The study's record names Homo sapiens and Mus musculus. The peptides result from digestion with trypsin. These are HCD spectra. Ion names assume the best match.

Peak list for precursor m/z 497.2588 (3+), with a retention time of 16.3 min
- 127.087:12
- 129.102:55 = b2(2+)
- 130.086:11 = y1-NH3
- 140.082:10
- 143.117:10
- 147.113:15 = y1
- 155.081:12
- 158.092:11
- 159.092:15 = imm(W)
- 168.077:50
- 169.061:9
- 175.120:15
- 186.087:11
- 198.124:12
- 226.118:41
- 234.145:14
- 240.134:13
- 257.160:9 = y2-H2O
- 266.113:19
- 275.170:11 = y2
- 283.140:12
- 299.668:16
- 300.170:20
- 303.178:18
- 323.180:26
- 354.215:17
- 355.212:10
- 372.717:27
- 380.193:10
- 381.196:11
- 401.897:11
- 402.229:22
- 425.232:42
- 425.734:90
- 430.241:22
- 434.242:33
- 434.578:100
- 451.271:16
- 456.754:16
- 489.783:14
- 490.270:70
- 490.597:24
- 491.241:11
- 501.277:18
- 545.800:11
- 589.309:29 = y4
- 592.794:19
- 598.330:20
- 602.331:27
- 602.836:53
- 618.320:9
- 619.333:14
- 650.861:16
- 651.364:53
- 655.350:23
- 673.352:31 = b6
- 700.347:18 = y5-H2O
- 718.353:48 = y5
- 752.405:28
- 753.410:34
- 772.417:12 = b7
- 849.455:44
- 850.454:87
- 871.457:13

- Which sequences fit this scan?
  1) KKESEAVEWQQK, very strong

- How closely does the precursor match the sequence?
  The m/z should be 497.2597 in theory, so the error is -1.8 ppm.